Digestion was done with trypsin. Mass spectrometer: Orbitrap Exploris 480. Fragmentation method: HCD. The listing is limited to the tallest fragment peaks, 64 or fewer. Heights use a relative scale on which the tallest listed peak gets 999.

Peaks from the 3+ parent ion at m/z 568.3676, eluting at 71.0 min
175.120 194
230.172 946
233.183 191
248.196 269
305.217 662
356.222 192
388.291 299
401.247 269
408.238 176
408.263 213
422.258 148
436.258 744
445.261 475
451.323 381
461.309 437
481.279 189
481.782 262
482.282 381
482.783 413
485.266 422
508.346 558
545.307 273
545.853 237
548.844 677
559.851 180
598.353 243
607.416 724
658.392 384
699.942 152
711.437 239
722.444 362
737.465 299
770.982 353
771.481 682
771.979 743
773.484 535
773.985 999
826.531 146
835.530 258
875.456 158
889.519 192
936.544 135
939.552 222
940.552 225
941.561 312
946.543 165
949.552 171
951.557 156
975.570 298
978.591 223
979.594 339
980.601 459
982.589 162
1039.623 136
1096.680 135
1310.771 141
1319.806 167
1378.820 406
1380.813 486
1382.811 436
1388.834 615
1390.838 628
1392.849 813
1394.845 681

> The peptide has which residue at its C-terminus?
It is lysine (K).

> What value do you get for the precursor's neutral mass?
Subtract 1.00728 from the m/z and multiply the result by 3: 1702.081 Da.

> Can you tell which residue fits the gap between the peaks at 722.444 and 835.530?
The distance between the peaks is 113.086, which fits the residue mass of leucine or isoleucine (L/I), 113.084.

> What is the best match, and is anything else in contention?
1. (tmtpro)-MK(tmtpro)LDVGK(tmtpro) (99%)

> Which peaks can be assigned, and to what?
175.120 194 ?
230.172 946 ?
233.183 191 ?
248.196 269 ?
305.217 662 intact tag
356.222 192 ?
388.291 299 ?
401.247 269 ?
408.238 176 ?
408.263 213 a1
422.258 148 ?
436.258 744 b1
445.261 475 ?
451.323 381 y1
461.309 437 ?
481.279 189 ?
481.782 262 ?
482.282 381 ?
482.783 413 ?
485.266 422 ?
508.346 558 y2
545.307 273 ?
545.853 237 ?
548.844 677 b4^2
559.851 180 ?
598.353 243 ?
607.416 724 y3
658.392 384 ?
699.942 152 ?
711.437 239 ?
722.444 362 y4
737.465 299 ?
770.982 353 ?
771.481 682 ?
771.979 743 ?
773.484 535 ?
773.985 999 ?
826.531 146 ?
835.530 258 y5
875.456 158 ?
889.519 192 ?
936.544 135 ?
939.552 222 ?
940.552 225 ?
941.561 312 ?
946.543 165 ?
949.552 171 ?
951.557 156 ?
975.570 298 ?
978.591 223 ?
979.594 339 ?
980.601 459 ?
982.589 162 ?
1039.623 136 ?
1096.680 135 b4
1310.771 141 ?
1319.806 167 ?
1378.820 406 ?
1380.813 486 ?
1382.811 436 ?
1388.834 615 ?
1390.838 628 ?
1392.849 813 ?
1394.845 681 ?

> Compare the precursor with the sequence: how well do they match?
The m/z should be 568.3617 in theory, so the error is +10.4 ppm.